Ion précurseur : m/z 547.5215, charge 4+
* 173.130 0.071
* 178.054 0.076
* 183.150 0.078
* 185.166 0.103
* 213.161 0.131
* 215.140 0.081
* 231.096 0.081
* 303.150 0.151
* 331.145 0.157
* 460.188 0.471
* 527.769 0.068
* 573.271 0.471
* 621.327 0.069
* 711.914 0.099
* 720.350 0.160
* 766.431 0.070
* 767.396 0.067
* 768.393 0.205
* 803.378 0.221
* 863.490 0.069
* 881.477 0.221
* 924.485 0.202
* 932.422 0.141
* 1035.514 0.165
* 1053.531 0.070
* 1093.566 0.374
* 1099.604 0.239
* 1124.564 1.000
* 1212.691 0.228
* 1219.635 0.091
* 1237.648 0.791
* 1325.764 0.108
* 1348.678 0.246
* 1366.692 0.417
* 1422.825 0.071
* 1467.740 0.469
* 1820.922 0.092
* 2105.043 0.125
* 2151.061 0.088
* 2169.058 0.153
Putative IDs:
- [+57.0215]-C[+57.0215]LELFTELAEDKENYKK (0.75)
Interpreted peaks: 303.150 = a2; 331.145 = b2; 460.188 = b3; 573.271 = b4; 803.378 = b6-H2O; 924.485 = y7; 932.422 = b7-H2O; 1035.514 = y8-H2O; 1053.531 = y8; 1124.564 = y9; 1219.635 = y10-H2O; 1237.648 = y10; 1348.678 = y11-H2O; 1366.692 = y11; 1467.740 = y12

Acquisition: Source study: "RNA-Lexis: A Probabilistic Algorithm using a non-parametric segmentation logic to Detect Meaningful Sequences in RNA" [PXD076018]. The sample analysed here came from Homo sapiens. Proteins were cut into peptides with trypsin. Note that the instrument was Orbitrap Exploris 480. Where isotope peaks gave a fragment's charge, it was converted to its singly charged m/z.